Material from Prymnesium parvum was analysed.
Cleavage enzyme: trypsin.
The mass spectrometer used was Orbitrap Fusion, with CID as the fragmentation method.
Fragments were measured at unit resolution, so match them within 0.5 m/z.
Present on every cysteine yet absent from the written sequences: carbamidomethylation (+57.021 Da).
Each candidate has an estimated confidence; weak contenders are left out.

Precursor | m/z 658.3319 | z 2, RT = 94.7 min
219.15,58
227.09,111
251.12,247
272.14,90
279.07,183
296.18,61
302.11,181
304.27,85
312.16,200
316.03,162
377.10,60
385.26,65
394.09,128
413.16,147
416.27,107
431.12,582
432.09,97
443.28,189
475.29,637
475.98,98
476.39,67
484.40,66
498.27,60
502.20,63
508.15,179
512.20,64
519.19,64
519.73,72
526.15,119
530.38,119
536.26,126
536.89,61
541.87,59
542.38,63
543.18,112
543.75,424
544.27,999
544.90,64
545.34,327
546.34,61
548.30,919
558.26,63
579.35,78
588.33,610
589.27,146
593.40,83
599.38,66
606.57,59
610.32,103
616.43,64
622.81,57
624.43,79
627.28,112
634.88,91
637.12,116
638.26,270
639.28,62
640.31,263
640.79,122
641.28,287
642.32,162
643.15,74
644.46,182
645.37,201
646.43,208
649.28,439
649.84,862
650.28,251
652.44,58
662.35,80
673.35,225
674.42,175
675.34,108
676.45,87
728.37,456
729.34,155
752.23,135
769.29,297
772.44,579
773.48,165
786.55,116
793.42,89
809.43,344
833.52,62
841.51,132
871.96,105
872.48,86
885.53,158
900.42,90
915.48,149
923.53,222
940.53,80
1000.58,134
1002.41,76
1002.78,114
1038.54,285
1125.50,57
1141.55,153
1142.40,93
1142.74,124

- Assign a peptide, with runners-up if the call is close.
  (+42.01)-SDADLLALYHR
P(correct): 99%

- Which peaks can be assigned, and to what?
  y2+ 312.16; y3+ 475.29; y4+ 588.33; y6+ 772.44; y7+ 885.53; y7++ 443.28; y8+ 1000.58; y9++ 536.26; b3+ 316.03; b4+ 431.12; b5+ 544.27; b7+ 728.37; b8+ 841.51; b10+ 1141.55; b2-H2O+ 227.09; b4-H2O+ 413.16; b5-H2O+ 526.15; parent-H2O++ 649.28; b4+ isotope 432.09; y4+ isotope 589.27; b7+ isotope 729.34; y6+ isotope 773.48; b10+ isotope 1142.40

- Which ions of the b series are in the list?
  b3, b4, b5, b7, b8 and b10.